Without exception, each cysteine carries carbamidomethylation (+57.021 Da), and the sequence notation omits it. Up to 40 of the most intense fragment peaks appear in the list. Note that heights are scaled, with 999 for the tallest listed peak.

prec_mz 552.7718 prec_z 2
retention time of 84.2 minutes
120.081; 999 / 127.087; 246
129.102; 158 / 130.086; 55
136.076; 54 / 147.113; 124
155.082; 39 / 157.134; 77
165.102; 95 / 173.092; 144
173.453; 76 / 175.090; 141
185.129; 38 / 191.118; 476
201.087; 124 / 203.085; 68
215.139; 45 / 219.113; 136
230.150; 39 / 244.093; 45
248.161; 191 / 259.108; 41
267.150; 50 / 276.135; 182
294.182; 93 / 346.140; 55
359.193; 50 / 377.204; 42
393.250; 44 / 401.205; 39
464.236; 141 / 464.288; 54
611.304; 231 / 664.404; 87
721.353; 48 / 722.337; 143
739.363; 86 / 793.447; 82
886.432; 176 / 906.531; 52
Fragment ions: y1 147.113, y2 248.161, y3 377.204, y4 464.236, y5 611.304, y6 739.363, y7 886.432, b2 219.113, y1-H2O 129.102, y1-NH3 130.086, y2-H2O 230.150, y3-H2O 359.193, y6-H2O 721.353, y6-NH3 722.337, a2 191.118, FQ internal 276.135, immonium F 120.081
Potential peptides:
1. AFFQFSETK: 99%
Modifications: none
Molecular formula: C53H73N11O15
Calculated monoisotopic mass: 1103.5288 Da
Explained intensity: 65%
Backbone bonds with an ion: 7 of 8
From protein: Outer membrane protein (HMPREF0397_1767, D5REY2)
Residues: 29-37

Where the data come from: Sample source (organism): Fusobacterium nucleatum subsp. nucleatum ATCC 23726. Proteins were cut into peptides with trypsin. Instrument = Orbitrap Fusion; fragmentation = HCD.